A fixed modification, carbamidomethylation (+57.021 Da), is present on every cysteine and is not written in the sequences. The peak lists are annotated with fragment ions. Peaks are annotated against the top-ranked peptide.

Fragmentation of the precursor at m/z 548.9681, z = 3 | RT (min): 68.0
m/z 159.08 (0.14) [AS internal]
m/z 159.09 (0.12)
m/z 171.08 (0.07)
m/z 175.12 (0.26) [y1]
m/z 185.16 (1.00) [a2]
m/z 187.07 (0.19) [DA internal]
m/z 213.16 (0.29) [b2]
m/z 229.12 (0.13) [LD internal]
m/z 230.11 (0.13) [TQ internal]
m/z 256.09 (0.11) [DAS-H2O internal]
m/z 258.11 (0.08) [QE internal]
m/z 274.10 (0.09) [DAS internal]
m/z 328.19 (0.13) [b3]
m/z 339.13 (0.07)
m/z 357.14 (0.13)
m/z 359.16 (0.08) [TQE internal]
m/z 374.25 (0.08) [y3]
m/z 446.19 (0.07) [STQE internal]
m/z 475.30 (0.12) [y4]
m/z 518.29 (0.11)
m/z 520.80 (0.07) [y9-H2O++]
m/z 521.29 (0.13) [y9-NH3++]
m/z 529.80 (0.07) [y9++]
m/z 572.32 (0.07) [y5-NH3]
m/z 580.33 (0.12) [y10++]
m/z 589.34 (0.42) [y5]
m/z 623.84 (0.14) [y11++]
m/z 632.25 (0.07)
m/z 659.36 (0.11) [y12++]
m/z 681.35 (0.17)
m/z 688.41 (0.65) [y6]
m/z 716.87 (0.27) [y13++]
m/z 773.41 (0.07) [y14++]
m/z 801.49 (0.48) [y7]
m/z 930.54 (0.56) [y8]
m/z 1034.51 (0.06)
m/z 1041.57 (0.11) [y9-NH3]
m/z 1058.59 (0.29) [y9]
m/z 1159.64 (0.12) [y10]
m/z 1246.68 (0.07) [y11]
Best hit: VLDASTQEIVNTAKR
Match probability: 99%
Modified residues: none | Elemental formula: C69H121N21O25 | Cleavages seen: 13 of 14 | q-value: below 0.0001 | From protein: Small ribosomal subunit protein uS10 (rpsJ, Q5LLU5) | Location: 17-31 | Neutral mass: 1643.882 Da

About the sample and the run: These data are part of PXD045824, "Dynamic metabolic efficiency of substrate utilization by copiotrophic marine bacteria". The study covers Alteromonas macleodii and Ruegeria pomeroyi DSS-3. Digest: trypsin. Note that the instrument was Orbitrap Fusion.